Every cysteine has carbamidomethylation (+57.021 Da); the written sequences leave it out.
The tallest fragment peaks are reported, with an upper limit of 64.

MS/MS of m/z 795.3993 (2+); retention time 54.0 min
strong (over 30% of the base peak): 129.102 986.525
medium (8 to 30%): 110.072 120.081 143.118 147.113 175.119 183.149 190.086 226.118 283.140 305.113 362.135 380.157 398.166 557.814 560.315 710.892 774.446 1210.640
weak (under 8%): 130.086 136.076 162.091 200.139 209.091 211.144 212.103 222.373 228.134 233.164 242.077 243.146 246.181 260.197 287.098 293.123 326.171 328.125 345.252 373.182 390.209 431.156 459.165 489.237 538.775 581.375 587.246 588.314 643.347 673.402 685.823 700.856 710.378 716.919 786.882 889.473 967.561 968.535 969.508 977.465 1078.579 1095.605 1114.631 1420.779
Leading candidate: [Acetyl]-FDGNKPDTLGLNTR (confidence 99%)
Elemental formula: C68H108N20O24
Calculated mass: 1588.7845 Da
Mass error: -0.3 ppm
Share of listed intensity explained: 50%
Precursor neutral mass: 1588.784 Da
Order taken from the database: G10-L11, N12-T13
Fragment assignments: immonium F = 120.081 | a1 = 162.091 | y1 = 175.119 | b1 = 190.086 | LN-CO internal = 200.139 | LN internal = 228.134 | NK internal = 243.146 | DGN internal = 287.098 | b2 = 305.113 | b3 = 362.135 | y3-NH3 = 373.182 | y3 = 390.209 | y10^2+ = 557.814 | y5 = 560.315 | b5-NH3 = 587.246 | y12^2+ = 643.347 | y6 = 673.402 | y13^2+ = 700.856 | y7 = 774.446 | precursor-NH3^2+ = 786.882 | y8 = 889.473 | y9-NH3 = 969.508 | y9 = 986.525 | y10 = 1114.631

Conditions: The sample is from Homo sapiens. The sample: material: liver tissue; method: LC-MS/MS, Q Exactive HF. The protease here was trypsin. Fragmentation used: HCD.